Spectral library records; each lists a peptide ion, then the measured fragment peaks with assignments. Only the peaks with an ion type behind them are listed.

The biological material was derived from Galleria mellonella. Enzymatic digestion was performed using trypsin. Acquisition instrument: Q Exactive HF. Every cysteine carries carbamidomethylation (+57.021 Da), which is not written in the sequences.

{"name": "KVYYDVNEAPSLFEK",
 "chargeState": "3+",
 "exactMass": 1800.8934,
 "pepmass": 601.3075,
 "peakList": [[211.145,130,"b2-NH3"],[258.145,91,"y2-H2O"],[276.158,75,"y2"],[280.167,140,"int(PSL-H2O)"],[298.177,147,"int(PSL)"],[360.700,210,"y6(2+)"],[405.218,90,"y3-H2O"],[423.225,186,"y3"],[442.162,106,"int(YYD)"],[445.245,93,"int(PSLF)"],[536.309,74,"y4"],[541.229,95,"int(VYYD)"],[574.286,118,"int(PSLFE)"],[605.331,119,"y5-H2O"],[623.338,193,"y5"],[669.326,474,"b5"],[702.383,120,"y6-H2O"],[720.395,999,"y6"],[768.394,249,"b6"],[791.430,229,"y7"],[882.441,262,"b7"],[1011.483,145,"b8"]]}
Confidence: firm

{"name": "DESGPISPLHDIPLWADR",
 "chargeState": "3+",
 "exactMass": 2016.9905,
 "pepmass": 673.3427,
 "peakList": [[201.123,608,"int(IS)"],[211.145,119,"int(PI)"],[217.082,939,"a2"],[229.120,206,"int(DI)"],[245.077,645,"b2"],[253.094,140,"int(HD)"],[463.233,206,"int(PLHD)"],[493.254,128,"y8(2+)"],[547.262,218,"y4"],[561.789,340,"y9(2+)"],[660.351,151,"y5"],[666.857,347,"y11(2+)"],[710.373,428,"y12(2+)"],[757.401,999,"y6"],[815.431,221,"y14(2+)"],[843.950,332,"y15(2+)"],[870.479,442,"y7"],[887.471,316,"y16(2+)"],[985.515,500,"y8"],[1122.570,352,"y9"],[1332.706,400,"y11"],[1419.734,262,"y12"]]}
Confidence: firm

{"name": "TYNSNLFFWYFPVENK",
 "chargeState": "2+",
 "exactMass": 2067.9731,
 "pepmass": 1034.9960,
 "peakList": [[201.124,68,"int(VE-CO)"],[202.083,118,"int(NS)"],[229.119,131,"int(VE)"],[237.124,300,"a2"],[244.095,49,"int(EN)"],[261.157,199,"y2"],[265.119,117,"b2"],[315.170,48,"int(SNL)"],[316.126,61,"int(NSN)"],[326.171,145,"int(PVE)"],[334.154,59,"int(FW)"],[372.190,153,"y3-H2O"],[390.202,113,"y3"],[440.217,77,"int(PVEN)"],[473.241,66,"int(FPVE)"],[481.224,118,"int(FFW)"],[497.218,124,"int(FWY)"],[568.310,73,"y5-H2O"],[569.292,103,"y5-NH3"],[586.322,999,"y5"],[733.389,330,"y6"],[878.439,96,"y7-H2O"],[896.454,174,"y7"],[1082.535,86,"y8"],[1083.533,116,"y8+i"],[1229.601,134,"y9"],[1376.677,113,"y10"]]}
Confidence: firm

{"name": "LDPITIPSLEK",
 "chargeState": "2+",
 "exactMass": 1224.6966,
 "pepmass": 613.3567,
 "peakList": [[201.124,84,"a2"],[211.145,238,"int(PI)"],[213.088,36,"int(DP)"],[215.140,30,"int(IT)"],[229.119,75,"b2"],[258.145,45,"y2-H2O"],[276.156,61,"y2"],[294.182,102,"int(PIT-H2O)"],[298.177,48,"a3"],[312.193,161,"int(PIT)"],[326.173,78,"b3"],[389.239,50,"y3"],[399.225,26,"int(TIPS)"],[411.262,11,"int(IPSL)"],[425.277,32,"int(PITI)"],[427.220,177,"int(DPIT)"],[458.263,15,"y4-H2O"],[476.274,54,"y4"],[490.295,68,"y9-H2O(2+)"],[499.301,207,"y9(2+)"],[512.310,16,"a5"],[522.295,14,"b5-H2O"],[540.307,17,"b5"],[555.316,70,"y5-H2O"],[573.326,999,"y5"],[686.411,156,"y6"],[769.443,18,"y7-H2O"],[787.457,838,"y7"],[882.539,15,"y8-H2O"],[900.541,208,"y8"],[997.592,130,"y9"]]}
Confidence: firm

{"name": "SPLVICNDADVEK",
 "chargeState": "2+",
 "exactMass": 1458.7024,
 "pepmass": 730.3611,
 "peakList": [[211.145,178,"int(PL)"],[213.160,83,"int(LV)"],[229.118,22,"int(VE)"],[230.079,21,"int(ND)"],[258.146,86,"y2-H2O"],[274.124,48,"int(IC)"],[275.081,44,"int(CN)"],[276.155,90,"y2"],[280.166,172,"b3-H2O"],[298.177,999,"b3"],[302.099,17,"int(DAD)"],[310.213,129,"int(PLV)"],[344.147,23,"int(DVE)"],[369.251,241,"a4"],[373.190,28,"int(VIC)"],[375.224,139,"y3"],[379.234,69,"b4-H2O"],[390.110,92,"int(CND)"],[397.246,445,"b4"],[401.169,17,"int(DADV)"],[416.139,78,"int(NDAD)"],[423.298,17,"int(PLVI)"],[461.144,63,"int(CNDA)"],[490.251,137,"y4"],[492.320,26,"b5-H2O"],[503.195,49,"int(ICND)"],[510.332,76,"b5"],[543.279,18,"y5-H2O"],[561.289,202,"y5"],[686.847,33,"y12(2+)"],[773.336,27,"y7-NH3"],[790.360,199,"y7"],[933.363,86,"y8-NH3"],[950.390,596,"y8"],[1046.456,33,"y9-NH3"],[1063.474,868,"y9"],[1085.501,22,"b10"],[1162.544,359,"y10"],[1275.623,140,"y11"]]}
Confidence: firm

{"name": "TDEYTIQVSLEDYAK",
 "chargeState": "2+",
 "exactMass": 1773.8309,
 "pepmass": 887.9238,
 "peakList": [[200.139,83,"y2-H2O"],[201.124,426,"y2-NH3"],[215.140,133,"int(TI)"],[217.082,870,"b2"],[218.151,148,"y2"],[242.150,94,"int(IQ)"],[245.077,289,"int(DE)"],[247.108,174,"int(YT-H2O)"],[265.118,247,"int(YT)"],[275.102,111,"int(EY-H2O)"],[293.114,212,"int(EY)"],[318.130,96,"a3"],[328.116,140,"b3-H2O"],[343.200,142,"int(TIQ)"],[346.126,999,"b3"],[350.134,69,"int(DYA)"],[364.187,459,"y3-NH3"],[381.215,263,"y3"],[408.141,230,"int(DEY)"],[481.191,130,"a4"],[491.178,80,"b4-H2O"],[496.239,369,"y4"],[506.259,123,"int(YTIQ)"],[509.188,215,"b4"],[592.224,386,"b5-H2O"],[610.237,131,"b5"],[625.284,390,"y5"],[705.307,194,"b6-H2O"],[738.365,195,"y6"],[825.401,975,"y7"],[878.911,98,"precursor-H2O(2+)"],[924.471,807,"y8"],[1034.519,220,"y9-H2O"],[1035.503,519,"y9-NH3"],[1052.530,750,"y9"],[1165.609,594,"y10"],[1266.663,478,"y11"],[1429.721,131,"y12"]]}
Confidence: firm